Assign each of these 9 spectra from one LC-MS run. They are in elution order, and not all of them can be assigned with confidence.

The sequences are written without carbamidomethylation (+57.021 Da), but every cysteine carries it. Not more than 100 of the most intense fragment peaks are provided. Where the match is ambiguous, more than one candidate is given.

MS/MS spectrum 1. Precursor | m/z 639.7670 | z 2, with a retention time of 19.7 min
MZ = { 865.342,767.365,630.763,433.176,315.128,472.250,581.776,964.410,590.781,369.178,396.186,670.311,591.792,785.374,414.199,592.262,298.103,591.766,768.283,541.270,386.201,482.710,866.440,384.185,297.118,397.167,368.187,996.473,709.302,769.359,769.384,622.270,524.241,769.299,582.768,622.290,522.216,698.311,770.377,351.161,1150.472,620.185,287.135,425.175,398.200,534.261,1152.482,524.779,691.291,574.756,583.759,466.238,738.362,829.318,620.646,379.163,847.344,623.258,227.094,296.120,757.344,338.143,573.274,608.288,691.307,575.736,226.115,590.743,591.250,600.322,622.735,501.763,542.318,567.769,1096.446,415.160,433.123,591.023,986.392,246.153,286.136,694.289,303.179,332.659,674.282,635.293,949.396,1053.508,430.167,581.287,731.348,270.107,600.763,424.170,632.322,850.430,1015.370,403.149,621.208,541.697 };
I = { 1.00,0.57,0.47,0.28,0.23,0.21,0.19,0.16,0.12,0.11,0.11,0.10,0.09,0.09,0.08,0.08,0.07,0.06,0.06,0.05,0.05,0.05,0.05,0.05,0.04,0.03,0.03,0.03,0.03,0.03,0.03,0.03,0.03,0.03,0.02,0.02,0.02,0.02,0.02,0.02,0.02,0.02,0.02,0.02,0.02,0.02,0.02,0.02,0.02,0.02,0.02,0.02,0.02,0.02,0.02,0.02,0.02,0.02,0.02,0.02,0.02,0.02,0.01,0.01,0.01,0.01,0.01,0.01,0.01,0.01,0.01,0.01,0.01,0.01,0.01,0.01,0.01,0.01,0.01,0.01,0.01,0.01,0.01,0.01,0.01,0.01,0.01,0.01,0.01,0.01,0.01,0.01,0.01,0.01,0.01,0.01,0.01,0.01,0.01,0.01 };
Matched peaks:
- 246.153: y2+ +AR
- 472.250: y4+ +PE
- 768.283: y6+ +ES(ph)
- 865.342: y7+ +P
- 433.176: y7++
- 964.410: y8+ +V
- 482.710: y8++
- 1150.472: y10+ +GE
- 575.736: y10++
- 315.128: b3+ +QGE
- 414.199: b4+ +V
- 541.270: y5-H3PO4+
- 670.311: y6-H3PO4+
- 767.365: y7-H3PO4+
- 847.344: y7-H2O+
- 384.185: y7-H3PO4++
- 424.170: y7-H2O++
- 866.440: y8-H3PO4+
- 297.118: b3-H2O+
- 298.103: b3-NH3+
- 396.186: b4-H2O+
- 397.167: b4-NH3+
- 622.290: b6-H2O+
- 623.258: b6-NH3+
- 709.302: b7-H3PO4+
- 1015.370: b9-H2O+
- 287.135: a3+
- 386.201: a4+
- 590.781: precursor-H3PO4++
- 630.763: precursor-H2O++
Peptide: QGEVPES(ph)PEAR (prob. 99%)
Theoretical neutral mass: 1277.5289 Da
Backbone bonds with an ion: 6 of 10
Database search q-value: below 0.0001
From protein: Nuclear body protein SP140-like protein (SP140L, Q9H930)
Organism: Homo sapiens

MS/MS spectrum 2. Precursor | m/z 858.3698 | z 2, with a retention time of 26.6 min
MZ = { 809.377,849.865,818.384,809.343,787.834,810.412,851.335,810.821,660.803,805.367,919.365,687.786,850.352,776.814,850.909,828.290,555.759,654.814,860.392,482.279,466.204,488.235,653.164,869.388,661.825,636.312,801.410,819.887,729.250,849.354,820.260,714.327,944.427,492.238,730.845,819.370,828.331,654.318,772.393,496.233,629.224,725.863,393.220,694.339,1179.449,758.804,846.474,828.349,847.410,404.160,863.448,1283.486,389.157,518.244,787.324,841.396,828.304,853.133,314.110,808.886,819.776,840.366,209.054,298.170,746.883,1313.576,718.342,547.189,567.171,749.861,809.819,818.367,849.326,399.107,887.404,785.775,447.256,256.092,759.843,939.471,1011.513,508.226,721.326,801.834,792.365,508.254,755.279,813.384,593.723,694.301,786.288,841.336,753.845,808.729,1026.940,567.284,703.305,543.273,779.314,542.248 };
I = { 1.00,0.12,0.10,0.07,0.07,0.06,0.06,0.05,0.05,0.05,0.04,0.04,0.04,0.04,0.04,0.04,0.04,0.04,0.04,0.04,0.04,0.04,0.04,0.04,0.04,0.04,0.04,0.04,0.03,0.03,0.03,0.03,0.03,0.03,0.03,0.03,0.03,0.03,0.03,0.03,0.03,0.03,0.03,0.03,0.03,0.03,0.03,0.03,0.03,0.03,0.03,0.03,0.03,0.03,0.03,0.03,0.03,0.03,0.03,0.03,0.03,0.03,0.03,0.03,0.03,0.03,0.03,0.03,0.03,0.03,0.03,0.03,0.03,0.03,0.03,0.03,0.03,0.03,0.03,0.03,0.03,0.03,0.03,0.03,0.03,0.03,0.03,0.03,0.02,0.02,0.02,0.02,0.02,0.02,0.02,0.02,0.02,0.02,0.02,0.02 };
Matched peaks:
- 393.220: y3+ +FAR
- 508.254: y4+ +D
- 636.312: y5+ +Q
- 847.410: y8+ +PGG
- 508.226: b4+
- 755.279: b6+ +SC
- 887.404: y9-NH3+
- 944.427: y10-NH3+
- 714.327: b7-H3PO4+
- 851.335: b8-H2O+
- 555.759: b12-H3PO4++
- 809.377: precursor-H3PO4++
- 849.354: precursor-H2O++
- 849.865: precursor-NH3++
Peptide: RAS(ph)LSCGGPGGQDFAR (prob. 50%); RASLS(ph)CGGPGGQDFAR (prob. 40%)
From protein: HMG box-containing protein 1 (HBP1, O60381)
Organism: Homo sapiens

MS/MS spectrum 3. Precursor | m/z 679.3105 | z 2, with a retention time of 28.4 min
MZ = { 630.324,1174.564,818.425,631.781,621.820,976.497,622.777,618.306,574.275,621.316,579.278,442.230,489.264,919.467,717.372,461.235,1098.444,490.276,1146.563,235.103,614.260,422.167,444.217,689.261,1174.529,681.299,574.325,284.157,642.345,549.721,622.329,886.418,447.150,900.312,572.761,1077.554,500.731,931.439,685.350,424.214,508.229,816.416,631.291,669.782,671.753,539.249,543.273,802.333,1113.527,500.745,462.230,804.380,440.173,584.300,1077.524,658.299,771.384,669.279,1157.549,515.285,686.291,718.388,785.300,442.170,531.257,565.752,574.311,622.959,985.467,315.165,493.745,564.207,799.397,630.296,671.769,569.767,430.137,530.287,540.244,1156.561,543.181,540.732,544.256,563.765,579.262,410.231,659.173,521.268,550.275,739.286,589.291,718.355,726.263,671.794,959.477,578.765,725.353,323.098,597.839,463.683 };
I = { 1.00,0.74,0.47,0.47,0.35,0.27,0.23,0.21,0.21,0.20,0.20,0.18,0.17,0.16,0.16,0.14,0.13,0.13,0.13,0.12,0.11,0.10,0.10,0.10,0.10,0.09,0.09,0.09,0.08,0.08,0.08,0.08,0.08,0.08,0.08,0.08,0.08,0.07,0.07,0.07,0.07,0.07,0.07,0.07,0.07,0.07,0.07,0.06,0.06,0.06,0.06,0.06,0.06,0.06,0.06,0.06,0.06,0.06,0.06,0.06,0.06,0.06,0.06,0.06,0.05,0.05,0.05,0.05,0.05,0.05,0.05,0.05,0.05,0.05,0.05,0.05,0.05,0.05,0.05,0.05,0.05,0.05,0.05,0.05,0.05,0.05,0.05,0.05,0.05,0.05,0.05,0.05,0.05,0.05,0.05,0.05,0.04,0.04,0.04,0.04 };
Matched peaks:
- 489.264: y4+
- 618.306: y5+ +E
- 717.372: y6+ +V
- 818.425: y7+ +T
- 919.467: y8+ +T
- 976.497: y9+ +G
- 1077.554: y10+ +T
- 622.777: y11++ +S(ph)
- 959.477: y9-NH3+
- 1146.563: y11-H3PO4+
- 614.260: y11-NH3++
- 284.157: b3-H3PO4+
- 442.230: b5-H3PO4+
- 543.273: b6-H3PO4+
- 642.345: b7-H3PO4+
- 771.384: b8-H3PO4+
- 886.418: b9-H3PO4+
- 985.467: b10-H3PO4+
- 1113.527: b11-H3PO4+
- 630.324: precursor-H3PO4++
Peptide: LS(ph)TGTTVEDVQK (prob. 75%); LST(ph)GTTVEDVQK (prob. 25%)
From protein: Pleckstrin homology-like domain family B member 2 (PHLDB2, Q86SQ0)
Organism: Homo sapiens

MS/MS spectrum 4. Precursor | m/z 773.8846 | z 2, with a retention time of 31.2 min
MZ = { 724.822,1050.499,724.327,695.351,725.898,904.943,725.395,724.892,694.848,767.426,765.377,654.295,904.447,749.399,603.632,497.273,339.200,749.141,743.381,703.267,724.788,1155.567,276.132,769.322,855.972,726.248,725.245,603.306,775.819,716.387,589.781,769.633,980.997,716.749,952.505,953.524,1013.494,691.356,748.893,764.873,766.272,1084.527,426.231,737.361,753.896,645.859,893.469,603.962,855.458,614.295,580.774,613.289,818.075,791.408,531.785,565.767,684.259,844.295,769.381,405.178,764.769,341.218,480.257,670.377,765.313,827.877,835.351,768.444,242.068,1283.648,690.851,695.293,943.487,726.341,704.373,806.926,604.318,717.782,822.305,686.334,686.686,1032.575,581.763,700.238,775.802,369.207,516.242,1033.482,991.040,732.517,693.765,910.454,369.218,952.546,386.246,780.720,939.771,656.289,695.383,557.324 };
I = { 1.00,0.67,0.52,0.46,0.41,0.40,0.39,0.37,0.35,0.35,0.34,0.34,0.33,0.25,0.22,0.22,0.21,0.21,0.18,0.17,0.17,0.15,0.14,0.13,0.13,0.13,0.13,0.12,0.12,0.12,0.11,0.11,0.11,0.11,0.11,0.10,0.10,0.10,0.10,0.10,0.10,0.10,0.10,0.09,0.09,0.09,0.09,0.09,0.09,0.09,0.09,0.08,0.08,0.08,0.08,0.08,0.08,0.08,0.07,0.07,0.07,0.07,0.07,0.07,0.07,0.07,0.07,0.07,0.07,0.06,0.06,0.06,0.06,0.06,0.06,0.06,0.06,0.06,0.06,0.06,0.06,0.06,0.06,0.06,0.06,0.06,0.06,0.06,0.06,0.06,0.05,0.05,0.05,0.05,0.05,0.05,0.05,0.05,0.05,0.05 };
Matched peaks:
- 654.295: y5+
- 769.322: y6+ +D
- 1050.499: y9+ +PAL
- 589.781: y10++ +Q
- 694.848: y12++ +PI
- 497.273: b5+
- 893.469: b9+
- 855.458: y8-H3PO4+
- 580.774: y10-H2O++
- 645.859: y12-H3PO4++
- 686.334: y12-NH3++
- 724.892: precursor-H3PO4++
- 764.873: precursor-H2O++
- 765.377: precursor-NH3++
- 339.200: PIQ internal
- 426.231: SPIQ internal
- 695.351: y12++ iso1
- 725.395: precursor-H3PO4++ iso1
- 725.898: precursor-H3PO4++ iso2
Peptide: ASPIQPALDPS(ph)RSK (prob. 50%); ASPIQPALDPSRS(ph)K (prob. 40%)
From protein: Sphingosine 1-phosphate receptor 3 (S1PR3, Q99500)
Organism: Homo sapiens

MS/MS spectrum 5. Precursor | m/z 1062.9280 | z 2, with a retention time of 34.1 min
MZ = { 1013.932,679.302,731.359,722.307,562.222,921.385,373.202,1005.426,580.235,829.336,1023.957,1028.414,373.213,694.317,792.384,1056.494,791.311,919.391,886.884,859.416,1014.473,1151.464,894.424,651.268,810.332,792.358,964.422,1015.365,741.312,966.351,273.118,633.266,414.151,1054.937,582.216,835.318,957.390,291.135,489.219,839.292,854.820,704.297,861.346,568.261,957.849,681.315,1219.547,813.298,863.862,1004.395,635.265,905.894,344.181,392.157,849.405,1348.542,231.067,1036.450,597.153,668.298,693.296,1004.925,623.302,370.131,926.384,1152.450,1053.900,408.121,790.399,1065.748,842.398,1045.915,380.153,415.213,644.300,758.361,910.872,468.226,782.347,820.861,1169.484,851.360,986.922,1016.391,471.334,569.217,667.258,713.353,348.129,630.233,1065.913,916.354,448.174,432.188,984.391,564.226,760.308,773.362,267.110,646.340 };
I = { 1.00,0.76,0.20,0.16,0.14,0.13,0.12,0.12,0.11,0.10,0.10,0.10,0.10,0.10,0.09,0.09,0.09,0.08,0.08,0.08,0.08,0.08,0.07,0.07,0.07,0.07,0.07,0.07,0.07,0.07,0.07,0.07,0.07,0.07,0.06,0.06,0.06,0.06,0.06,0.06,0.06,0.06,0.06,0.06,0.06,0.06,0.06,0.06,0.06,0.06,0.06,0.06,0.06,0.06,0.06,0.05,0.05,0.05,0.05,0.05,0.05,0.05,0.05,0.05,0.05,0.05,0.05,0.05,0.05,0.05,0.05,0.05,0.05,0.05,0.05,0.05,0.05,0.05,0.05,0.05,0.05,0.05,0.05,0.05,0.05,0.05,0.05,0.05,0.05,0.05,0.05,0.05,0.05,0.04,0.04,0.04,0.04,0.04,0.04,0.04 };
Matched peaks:
- 829.336: y8+
- 957.390: y9+ +Q
- 1028.414: y10+ +A
- 580.235: b6+
- 651.268: b7+ +A
- 722.307: b8+ +A
- 373.213: y4-H3PO4+
- 667.258: y6-H2O+
- 731.359: y8-H3PO4+
- 859.416: y9-H3PO4+
- 562.222: b6-H2O+
- 633.266: b7-H2O+
- 704.297: b8-H2O+
- 1151.464: b13-NH3+
- 694.317: a8+
- 1013.932: precursor-H3PO4++
- 273.118: NSA internal
Peptide: GGSYSQAASSNSAQGSDVS(ph)LTA (prob. 75%); GGSYSQAASSNSAQGS(ph)DVSLTA (prob. 10%); another sequence or form (prob. 15%)
From protein: Putative HLA class I histocompatibility antigen, alpha chain H (HLA-H, P01893)
Organism: Homo sapiens

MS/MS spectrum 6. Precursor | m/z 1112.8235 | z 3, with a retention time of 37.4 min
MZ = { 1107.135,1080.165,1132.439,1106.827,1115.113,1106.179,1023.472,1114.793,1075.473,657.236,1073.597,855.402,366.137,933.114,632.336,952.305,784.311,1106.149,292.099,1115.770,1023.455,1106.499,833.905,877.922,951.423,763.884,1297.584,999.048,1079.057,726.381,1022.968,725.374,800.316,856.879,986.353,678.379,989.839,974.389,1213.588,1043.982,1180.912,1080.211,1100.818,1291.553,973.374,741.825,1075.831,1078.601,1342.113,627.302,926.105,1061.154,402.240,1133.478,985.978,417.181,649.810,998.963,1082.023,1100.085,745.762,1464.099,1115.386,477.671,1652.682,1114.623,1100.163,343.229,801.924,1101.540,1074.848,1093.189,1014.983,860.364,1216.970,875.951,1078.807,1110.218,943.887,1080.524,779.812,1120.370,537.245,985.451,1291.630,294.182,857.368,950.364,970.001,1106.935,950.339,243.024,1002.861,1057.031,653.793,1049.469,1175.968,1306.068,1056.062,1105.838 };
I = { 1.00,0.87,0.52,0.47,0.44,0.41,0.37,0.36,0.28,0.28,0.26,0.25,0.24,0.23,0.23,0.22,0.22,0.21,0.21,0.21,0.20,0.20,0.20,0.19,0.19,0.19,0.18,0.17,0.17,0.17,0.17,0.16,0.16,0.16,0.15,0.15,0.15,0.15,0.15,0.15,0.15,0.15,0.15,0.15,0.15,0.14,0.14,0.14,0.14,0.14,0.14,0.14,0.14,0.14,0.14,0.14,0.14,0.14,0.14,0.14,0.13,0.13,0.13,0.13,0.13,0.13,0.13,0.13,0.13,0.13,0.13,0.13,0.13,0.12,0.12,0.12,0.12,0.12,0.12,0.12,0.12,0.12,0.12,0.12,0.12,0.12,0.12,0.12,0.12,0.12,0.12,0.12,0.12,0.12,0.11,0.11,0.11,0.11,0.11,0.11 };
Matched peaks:
- 343.229: y3+ +PVK
- 678.379: y6+ +TYA
- 1073.597: y10+
- 833.905: y15++
- 1132.439: b19++
- 943.887: b16-H2O++
- 1080.165: precursor-H3PO4+++
- 1106.827: precursor-H2O+++
- 1107.135: precursor-NH3+++
Peptide: DTQS(ph)EDRVELDSQSPHDEDPQAVTYAPVK (prob. 40%); DT(ph)QSEDRVELDSQSPHDEDPQAVTYAPVK (prob. 20%); another sequence or form (prob. 40%)

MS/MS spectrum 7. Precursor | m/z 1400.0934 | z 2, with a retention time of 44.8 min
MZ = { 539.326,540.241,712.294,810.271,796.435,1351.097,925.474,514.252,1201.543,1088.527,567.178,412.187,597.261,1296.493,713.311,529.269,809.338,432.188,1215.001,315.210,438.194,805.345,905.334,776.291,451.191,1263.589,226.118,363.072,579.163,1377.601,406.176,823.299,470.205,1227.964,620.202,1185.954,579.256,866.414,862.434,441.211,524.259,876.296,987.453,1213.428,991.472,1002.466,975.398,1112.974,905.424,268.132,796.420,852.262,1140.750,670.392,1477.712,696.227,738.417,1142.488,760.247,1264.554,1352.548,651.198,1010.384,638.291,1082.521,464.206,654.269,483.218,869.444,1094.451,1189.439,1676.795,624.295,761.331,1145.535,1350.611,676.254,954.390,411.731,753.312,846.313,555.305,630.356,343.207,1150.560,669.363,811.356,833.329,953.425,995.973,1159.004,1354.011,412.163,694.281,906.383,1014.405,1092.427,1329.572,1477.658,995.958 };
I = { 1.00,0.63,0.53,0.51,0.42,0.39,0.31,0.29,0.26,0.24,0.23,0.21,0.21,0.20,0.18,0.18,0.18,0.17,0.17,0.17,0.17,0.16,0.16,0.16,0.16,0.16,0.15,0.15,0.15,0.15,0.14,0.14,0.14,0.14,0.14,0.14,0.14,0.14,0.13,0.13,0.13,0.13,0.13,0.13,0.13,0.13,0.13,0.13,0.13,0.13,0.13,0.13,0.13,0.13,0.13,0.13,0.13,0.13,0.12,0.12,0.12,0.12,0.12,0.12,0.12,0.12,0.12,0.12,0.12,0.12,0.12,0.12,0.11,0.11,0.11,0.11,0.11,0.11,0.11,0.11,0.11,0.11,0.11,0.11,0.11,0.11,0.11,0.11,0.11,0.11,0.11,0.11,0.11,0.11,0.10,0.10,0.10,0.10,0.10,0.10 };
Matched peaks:
- 343.207: y3+ +PAR
- 539.326: y5+ +PV
- 796.435: y7+ +QE
- 925.474: y8+ +E
- 1088.527: y9+ +Y
- 1676.795: y14+
- 567.178: b6+
- 810.271: b9+ +AGD
- 1264.554: y24-NH3++
- 540.241: b7-H3PO4+
- 620.202: b7-H2O+
- 597.261: b8-H3PO4+
- 712.294: b9-H3PO4+
- 809.338: b10-H3PO4+
- 1351.097: precursor-H3PO4++
- 514.252: PESSL internal
Peptide: S(ph)SGSPAAGDPESSLCVEYEQEPVPAR (prob. 70%); SSGS(ph)PAAGDPESSLCVEYEQEPVPAR (prob. 20%); another sequence or form (prob. 10%)
From protein: Regulator of telomere elongation helicase 1 (RTEL1, Q9NZ71)
Organism: Homo sapiens

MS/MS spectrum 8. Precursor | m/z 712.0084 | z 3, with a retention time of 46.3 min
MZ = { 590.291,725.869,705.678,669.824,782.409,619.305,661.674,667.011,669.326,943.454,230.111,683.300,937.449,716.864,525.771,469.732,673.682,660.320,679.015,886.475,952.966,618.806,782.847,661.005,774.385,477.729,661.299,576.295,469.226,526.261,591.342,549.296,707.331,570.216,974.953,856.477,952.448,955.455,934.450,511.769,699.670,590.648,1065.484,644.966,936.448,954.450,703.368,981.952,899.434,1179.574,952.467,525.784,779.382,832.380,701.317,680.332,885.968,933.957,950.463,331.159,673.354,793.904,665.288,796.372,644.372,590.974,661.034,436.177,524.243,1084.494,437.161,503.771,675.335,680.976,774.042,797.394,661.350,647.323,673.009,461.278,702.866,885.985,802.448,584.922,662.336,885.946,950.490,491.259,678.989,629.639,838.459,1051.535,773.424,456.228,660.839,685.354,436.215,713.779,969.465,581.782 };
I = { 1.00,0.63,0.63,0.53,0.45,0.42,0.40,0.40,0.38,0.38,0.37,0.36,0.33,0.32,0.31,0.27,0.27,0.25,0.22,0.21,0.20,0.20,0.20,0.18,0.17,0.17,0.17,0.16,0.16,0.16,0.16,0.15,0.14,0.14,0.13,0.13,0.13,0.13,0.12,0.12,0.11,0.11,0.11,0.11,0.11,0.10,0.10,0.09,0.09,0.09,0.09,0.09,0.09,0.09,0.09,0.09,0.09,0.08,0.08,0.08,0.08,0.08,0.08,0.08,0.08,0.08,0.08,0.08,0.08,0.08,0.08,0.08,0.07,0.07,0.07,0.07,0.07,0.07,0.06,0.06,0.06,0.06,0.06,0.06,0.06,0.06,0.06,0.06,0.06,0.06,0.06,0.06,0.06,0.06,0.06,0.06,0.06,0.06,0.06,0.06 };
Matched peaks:
- 937.449: y8+
- 469.226: y8++
- 525.771: y9++ +I
- 1179.574: y10+ +E
- 590.291: y10++
- 955.455: b10+
- 1084.494: b11+ +E
- 796.372: b15++
- 526.261: y5-NH3+
- 581.782: y10-NH3++
- 952.448: y18-NH3++
- 669.326: b7-NH3+
- 469.732: b10-NH3++
Peptide: RGSLSNAGDPEIVKS(ph)PSDPK (prob. 55%); another sequence or form (prob. 45%)

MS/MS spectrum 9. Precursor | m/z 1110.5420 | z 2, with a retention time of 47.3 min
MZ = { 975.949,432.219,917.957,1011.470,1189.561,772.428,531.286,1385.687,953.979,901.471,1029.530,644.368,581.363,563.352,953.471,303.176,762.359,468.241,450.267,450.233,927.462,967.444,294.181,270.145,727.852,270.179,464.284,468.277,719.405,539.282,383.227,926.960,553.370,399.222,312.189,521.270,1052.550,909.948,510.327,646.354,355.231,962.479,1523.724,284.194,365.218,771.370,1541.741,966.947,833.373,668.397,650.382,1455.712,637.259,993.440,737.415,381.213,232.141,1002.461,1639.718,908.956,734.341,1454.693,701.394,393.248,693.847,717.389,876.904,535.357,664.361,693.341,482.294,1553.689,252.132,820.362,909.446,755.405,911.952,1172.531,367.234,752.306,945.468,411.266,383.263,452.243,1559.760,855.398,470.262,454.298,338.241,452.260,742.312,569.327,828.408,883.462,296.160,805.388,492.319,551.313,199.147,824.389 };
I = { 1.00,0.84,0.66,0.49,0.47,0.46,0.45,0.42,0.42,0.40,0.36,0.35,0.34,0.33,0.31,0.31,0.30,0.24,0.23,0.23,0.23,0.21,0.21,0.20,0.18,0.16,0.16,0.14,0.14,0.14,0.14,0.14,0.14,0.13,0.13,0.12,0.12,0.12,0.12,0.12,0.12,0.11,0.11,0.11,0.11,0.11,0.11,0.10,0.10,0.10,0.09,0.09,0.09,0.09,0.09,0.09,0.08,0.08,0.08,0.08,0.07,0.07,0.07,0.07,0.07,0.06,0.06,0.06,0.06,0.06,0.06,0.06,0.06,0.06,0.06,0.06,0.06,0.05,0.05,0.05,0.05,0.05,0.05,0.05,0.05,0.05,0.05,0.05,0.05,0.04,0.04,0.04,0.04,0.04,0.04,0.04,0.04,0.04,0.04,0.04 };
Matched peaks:
- 232.141: y2+ +GR
- 303.176: y3+ +A
- 432.219: y4+ +E
- 531.286: y5+ +V
- 644.368: y6+ +L
- 772.428: y7+ +Q
- 901.471: y8+ +E
- 1029.530: y9+ +Q
- 1189.561: y10+ +C
- 1385.687: y12+ +PV
- 693.341: y12++
- 1639.718: y14+ +SS(ph)
- 820.362: y14++
- 876.904: y15++ +I
- 975.949: y17++ +PT
- 1011.470: y18++ +A
- 199.147: b2+ +VV
- 270.179: b3+ +A
- 367.234: b4+ +P
- 468.277: b5+ +T
- 581.363: b6+ +I
- 668.397: b7+ +S
- 755.405: y7-NH3+
- 883.462: y8-H2O+
- 1172.531: y10-NH3+
- 1454.693: y13-H3PO4+
- 727.852: y13-H3PO4++
- 1541.741: y14-H3PO4+
- 771.370: y14-H3PO4++
- 926.960: y17-H3PO4++
- 966.947: y17-H2O++
- 967.444: y17-NH3++
- 962.479: y18-H3PO4++
- 1002.461: y18-H2O++
- 450.267: b5-H2O+
- 563.352: b6-H2O+
- 650.382: b7-H2O+
- 737.415: b8-H3PO4+
- 553.370: a6+
- 252.132: APT-H2O internal
- 270.145: APT internal
- 294.181: PTI-H2O internal
- 312.189: PTI internal
- 383.227: APTI internal
- 399.222: PTIS internal
- 470.262: EQLV internal
- 742.312: PVCQEQ internal
- 693.847: y12++ iso1
- 927.462: y17-H3PO4++ iso1
Peptide: VVAPTISS(ph)PVCQEQLVEAGR (prob. 99%)
Theoretical neutral mass: 2219.0657 Da
Backbone bonds with an ion: 16 of 19
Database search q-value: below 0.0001
From protein: Talin-1 (TLN1, Q9Y490)
Organism: Homo sapiens

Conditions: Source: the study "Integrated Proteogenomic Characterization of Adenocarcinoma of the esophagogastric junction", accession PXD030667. Species: Homo sapiens. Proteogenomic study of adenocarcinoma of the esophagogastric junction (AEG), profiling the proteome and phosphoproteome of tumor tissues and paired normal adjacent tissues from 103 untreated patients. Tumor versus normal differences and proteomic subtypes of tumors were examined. Tissue ground in liquid nitrogen, Triton X-100 lysis, TCA precipitation, trypsin digestion; IMAC phosphopeptide enrichment for phosphoproteome; nanoElute nanoLC on 25 cm C18 column, timsTOF Pro in PASEF mode. Enzyme used for proteolysis: trypsin.